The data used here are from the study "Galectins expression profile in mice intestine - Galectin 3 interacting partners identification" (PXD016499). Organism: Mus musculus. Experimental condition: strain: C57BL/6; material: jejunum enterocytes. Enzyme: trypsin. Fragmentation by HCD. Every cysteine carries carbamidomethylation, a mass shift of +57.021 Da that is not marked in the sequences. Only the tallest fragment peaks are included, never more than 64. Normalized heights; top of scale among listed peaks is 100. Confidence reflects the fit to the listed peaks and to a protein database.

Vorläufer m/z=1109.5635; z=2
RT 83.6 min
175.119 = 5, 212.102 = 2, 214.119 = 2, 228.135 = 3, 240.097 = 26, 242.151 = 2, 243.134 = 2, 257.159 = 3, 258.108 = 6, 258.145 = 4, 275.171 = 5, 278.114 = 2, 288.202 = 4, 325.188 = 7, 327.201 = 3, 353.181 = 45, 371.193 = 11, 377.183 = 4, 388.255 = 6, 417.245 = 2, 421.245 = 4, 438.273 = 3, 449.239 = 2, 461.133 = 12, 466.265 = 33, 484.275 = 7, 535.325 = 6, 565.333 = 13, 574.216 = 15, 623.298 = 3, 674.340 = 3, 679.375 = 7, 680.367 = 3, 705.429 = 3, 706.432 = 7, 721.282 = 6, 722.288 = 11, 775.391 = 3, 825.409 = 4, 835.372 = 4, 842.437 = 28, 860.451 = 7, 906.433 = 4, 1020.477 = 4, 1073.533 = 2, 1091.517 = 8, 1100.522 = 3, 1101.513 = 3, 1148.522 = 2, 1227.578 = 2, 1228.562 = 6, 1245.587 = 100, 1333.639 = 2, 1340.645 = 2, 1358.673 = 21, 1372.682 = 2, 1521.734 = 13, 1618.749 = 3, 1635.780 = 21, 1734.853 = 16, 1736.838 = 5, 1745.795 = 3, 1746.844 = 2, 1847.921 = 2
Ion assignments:
y10 1245.59
b3-H2O 353.18
b4-H2O 466.27
b7-H2O 842.44
b2-H2O 240.10
y13 1635.78
y11 1358.67
y14 1734.85
b5-H2O 565.33
y12 1521.73
b3 371.19
b4 484.28
b7 860.45
b6-H2O 679.38
b2 258.11
y10-NH3 1228.56
y1 175.12
y2 288.20
int VNY 377.18
y8 1020.48
y7 906.43
y10^2 623.30
y5 674.34
y6 775.39
y13-NH3 1618.75
int NL 228.14
int IVN 327.20
y15 1847.92
int VN 214.12
y3 417.25
int NY 278.11
int EL 243.13
y10-H2O 1227.58
Proposed sequence: [Acetyl]-TNLIVNYLPQNMTQEELR
Chance of being right: 0.50
Runners-up: something else (0.50)
Measured neutral mass: 2217.112 Da